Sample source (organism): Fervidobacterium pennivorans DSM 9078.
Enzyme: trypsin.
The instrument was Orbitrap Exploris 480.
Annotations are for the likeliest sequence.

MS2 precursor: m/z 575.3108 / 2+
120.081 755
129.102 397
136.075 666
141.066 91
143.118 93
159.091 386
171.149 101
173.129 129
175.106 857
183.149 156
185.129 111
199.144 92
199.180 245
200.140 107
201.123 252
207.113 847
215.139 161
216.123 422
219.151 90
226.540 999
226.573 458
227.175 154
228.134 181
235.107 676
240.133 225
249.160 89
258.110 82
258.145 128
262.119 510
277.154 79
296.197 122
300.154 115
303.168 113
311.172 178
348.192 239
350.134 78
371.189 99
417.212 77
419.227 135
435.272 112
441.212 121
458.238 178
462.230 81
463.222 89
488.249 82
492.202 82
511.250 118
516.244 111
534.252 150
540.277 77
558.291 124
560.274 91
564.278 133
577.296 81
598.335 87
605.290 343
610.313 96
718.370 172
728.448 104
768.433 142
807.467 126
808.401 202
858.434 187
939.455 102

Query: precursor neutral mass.
Multiplying (m/z − 1.00728) by 2 gives a neutral mass of 1148.607 Da.

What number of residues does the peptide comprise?
12 amino acid residues.

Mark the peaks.
175.106 -> y2 +VG, 235.107 -> b2 +AY, 348.192 -> b3 +L, 419.227 -> b4 +A, 534.252 -> b5 +D, 605.290 -> b6 +A, 718.370 -> b7 +I, 516.244 -> b5-18, 858.434 -> b9-18, 207.113 -> a2, 577.296 -> a6, 240.133 -> int GTV-18, 258.110 -> int ADA, 258.145 -> int GTV, 300.154 -> int LAD, 371.189 -> int LADA, 136.075 -> imm. Y

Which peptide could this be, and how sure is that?
- AYLADAIGTVVG (prob. 0.99)

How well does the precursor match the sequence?
Theoretical m/z = 575.3111, thus error = -0.6 ppm.

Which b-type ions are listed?
b2, b3, b4, b5, b6 and b7.

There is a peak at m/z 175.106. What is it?
The peak at m/z 175.106 is y2: the last 2 residues (VG), charge 1+.